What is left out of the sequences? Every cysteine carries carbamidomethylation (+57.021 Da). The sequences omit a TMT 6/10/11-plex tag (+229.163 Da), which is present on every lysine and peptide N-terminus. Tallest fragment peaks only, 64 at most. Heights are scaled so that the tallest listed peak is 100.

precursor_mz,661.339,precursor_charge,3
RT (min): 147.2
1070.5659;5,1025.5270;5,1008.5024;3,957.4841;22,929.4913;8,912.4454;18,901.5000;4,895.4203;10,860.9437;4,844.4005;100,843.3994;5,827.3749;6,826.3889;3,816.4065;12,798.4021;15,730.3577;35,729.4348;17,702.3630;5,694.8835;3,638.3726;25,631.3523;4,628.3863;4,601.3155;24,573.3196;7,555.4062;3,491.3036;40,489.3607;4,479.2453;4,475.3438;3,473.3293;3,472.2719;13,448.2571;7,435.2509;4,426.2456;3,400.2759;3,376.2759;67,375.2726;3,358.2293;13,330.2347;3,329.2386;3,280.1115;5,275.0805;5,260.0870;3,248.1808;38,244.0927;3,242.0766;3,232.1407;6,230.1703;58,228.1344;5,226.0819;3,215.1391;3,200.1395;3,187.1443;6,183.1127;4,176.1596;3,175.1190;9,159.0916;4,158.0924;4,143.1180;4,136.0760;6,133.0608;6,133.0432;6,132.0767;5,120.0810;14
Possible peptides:
1. QNEENILNCFDK	0.99
Mods: only the fixed ones | Elemental formula: C79[13C]8H138N20[15N]2O28S | Theoretical neutral mass: 1980.9981 Da | Cleavages seen: 11 of 11 | Protein: Pre-mRNA-processing factor 39 (PRPF39, Q86UA1) | Observed mass: 1980.995 Da | Order taken from the database: none
Labelled peaks:
- imm. F, 120.08
- imm. C(cam), 133.04
- internal-NI-CO, 200.14
- internal-NE-H2O, 226.08
- internal-NI, 228.13
- intact tag, 230.17
- internal-NE, 244.09
- internal-NC, 275.08
- a1, 330.23
- b1, 358.23
- y1, 376.28
- b2, 472.27
- y2, 491.30
- a3, 573.32
- b3, 601.32
- y3, 638.37
- a4, 702.36
- b4, 730.36
- y4, 798.40
- a5, 816.41
- b5-H2O, 826.39
- b5-NH3, 827.37
- b5, 844.40
- y5-NH3, 895.42
- y5, 912.45
- a6, 929.49
- b6, 957.48
- y6-NH3, 1008.50
- y6, 1025.53
- b7, 1070.57

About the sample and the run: Sample: Homo sapiens. Digest: trypsin. Fragment spectra were generated by HCD and measured on Q Exactive.